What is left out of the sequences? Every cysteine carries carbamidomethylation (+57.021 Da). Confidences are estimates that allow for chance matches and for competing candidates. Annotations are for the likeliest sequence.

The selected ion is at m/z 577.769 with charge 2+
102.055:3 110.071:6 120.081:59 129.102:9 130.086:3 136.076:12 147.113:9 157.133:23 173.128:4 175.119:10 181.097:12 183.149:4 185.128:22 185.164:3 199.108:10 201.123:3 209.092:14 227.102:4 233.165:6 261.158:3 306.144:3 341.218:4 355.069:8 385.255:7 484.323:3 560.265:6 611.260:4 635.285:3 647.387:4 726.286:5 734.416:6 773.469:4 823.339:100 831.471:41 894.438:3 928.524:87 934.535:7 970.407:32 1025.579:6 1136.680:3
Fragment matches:
823.339,y6+
120.081,imm(F)
970.407,y7+
157.133,a2+
185.128,b2+
233.165,int(LF-CO)
726.286,y5+
611.260,y4+
102.055,imm(E)
261.158,int(LF)
Peptide matches:
1. ALFPDRECF, 98%
Modified residues: only the fixed ones | Monoisotopic mass: 1153.5226 Da | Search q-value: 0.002 | Order not fixed by the main ion series: A1-L2, R6-F9

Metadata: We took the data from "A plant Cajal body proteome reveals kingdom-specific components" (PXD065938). Source organism: Nicotiana benthamiana. Conditions of this sample: material: leaf nuclear fractions and isolated Cajal bodies; extract: fluorescence-activated sorted nuclei and particles, crosslink reversed; method: label-free, Orbitrap Exploris 480, top20 HCD; pooled peak list. enzyme=trypsin. Where isotope peaks gave a fragment's charge, it was converted to its singly charged m/z.